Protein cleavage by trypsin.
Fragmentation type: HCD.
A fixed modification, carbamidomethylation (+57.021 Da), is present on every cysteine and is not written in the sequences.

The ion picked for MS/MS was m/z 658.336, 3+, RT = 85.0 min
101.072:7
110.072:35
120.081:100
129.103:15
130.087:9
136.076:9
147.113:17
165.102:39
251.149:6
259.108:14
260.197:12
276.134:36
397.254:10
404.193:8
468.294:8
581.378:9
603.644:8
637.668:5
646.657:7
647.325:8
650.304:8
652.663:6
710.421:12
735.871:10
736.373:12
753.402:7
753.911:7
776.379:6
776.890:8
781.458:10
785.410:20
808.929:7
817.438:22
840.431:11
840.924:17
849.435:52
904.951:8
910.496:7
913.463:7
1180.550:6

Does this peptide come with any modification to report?
Yes. Present: oxidation on M8.

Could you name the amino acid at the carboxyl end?
Lysine, symbol K.

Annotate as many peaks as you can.
147.113 (y1 +K) | 260.197 (y2 +L) | 397.254 (y3 +H) | 468.294 (y4 +A) | 581.378 (y5 +I) | 710.421 (y6 +E) | 781.458 (y7 +A) | 910.496 (y8 +E) | 735.871 (y12^2) | 785.410 (y13^2 +V) | 849.435 (y14^2 +Q) | 913.463 (y15^2 +Q) | 276.134 (b2 +FQ) | 404.193 (b3 +Q) | 129.103 (y1-H2O) | 130.087 (y1-NH3) | 753.402 (y13-CH4SO^2) | 776.890 (y13-NH3^2) | 817.438 (y14-CH4SO^2) | 840.431 (y14-H2O^2) | 840.924 (y14-NH3^2) | 259.108 (b2-NH3) | 904.951 (b15-H2O^2) | 652.663 (parent-NH3^3) | 251.149 (int HL) | 101.072 (imm(Q)) | 110.072 (imm(H)) | 120.081 (imm(F)) | 736.373 (y12^2 13C)

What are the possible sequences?
FQQVREQM(ox)EAEIAHLK [0.99]